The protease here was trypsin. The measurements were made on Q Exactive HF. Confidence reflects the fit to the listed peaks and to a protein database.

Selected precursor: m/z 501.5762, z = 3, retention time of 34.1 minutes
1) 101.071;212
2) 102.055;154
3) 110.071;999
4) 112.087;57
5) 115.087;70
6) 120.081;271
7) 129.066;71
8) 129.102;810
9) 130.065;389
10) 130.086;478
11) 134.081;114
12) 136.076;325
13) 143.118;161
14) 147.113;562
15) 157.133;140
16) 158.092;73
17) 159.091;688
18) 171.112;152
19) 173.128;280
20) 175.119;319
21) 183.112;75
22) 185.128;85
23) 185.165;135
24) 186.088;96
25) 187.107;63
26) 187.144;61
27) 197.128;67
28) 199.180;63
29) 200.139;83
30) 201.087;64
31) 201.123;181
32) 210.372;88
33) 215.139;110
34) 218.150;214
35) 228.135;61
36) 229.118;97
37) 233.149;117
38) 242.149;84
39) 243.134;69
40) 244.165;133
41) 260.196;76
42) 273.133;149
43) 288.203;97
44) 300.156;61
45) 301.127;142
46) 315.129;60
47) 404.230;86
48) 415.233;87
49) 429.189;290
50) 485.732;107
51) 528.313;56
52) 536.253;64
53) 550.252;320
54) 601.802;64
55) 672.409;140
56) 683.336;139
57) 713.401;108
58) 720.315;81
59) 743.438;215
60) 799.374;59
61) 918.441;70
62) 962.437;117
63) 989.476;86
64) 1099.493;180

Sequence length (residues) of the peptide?
The peptide is 12 residues long.

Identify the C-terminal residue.
K, that is, lysine.

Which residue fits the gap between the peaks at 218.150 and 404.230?
The gap equals 186.080 and corresponds to tryptophan (W), which has a residue mass of 186.079.

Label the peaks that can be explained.
147.113 y1 | 218.150 y2 | 404.230 y3 | 989.476 y8 | 601.802 y10^2+ | 683.336 y11^2+ | 301.127 b2 | 429.189 b7^2+ | 485.732 b8^2+ | 1099.493 b9 | 550.252 b9^2+ | 129.102 y1-H2O | 130.086 y1-NH3 | 200.139 y2-H2O | 201.123 y2-NH3 | 273.133 a2 | 215.139 IE-CO internal | 229.118 DI internal | 243.134 IE internal | 102.055 E immonium | 110.071 H immonium | 112.087 R-NH3 immonium | 136.076 Y immonium | 159.091 W immonium

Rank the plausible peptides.
1) HYGRPMDIEWAK 0.99

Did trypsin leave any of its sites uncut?
No site was missed.

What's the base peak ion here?
m/z 110.071 is due to H immonium, that is, the immonium ion of histidine.

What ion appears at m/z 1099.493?
m/z 1099.493 is identified as b9, representing the first 9 residues (HYGRPMDIE), charge 1+.

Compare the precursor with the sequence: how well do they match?
Theoretical m/z 501.5785; mass error -4.6 ppm.